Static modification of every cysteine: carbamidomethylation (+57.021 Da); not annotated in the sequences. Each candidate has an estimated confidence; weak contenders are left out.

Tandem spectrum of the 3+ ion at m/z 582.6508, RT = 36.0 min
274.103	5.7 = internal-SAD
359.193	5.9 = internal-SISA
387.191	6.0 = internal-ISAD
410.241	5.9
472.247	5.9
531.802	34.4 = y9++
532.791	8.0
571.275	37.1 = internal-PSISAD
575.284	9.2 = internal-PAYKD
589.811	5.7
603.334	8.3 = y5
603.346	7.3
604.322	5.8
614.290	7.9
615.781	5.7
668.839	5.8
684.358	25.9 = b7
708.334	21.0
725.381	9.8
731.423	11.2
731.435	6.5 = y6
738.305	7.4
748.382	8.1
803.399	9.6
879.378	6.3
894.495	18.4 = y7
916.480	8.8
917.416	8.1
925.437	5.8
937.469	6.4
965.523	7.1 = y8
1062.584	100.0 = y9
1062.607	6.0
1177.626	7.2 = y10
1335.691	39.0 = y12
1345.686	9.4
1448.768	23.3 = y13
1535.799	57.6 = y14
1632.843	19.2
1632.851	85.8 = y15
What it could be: {"IPSISADPAYKDEVLK": "99%"}
Molecular formula: C79H128N18O26
Precursor error: +3.3 ppm
Bonds covered: 10 of 15
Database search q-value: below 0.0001
From protein: Dipeptidase (D1632_11860, A0A3M7L6U5)
Protein positions: 25-40
Precursor neutral mass: 1744.931 Da

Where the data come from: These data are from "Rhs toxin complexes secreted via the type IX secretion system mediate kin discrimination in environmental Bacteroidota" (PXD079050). Sample organism: Chryseobacterium nematophagum. The sample: material: culture supernatant (secreted proteins); time: overnight culture; extract: TCA precipitation. The protein sample was treated with trypsin for digestion. What were the spectra measured on? timsTOF HT.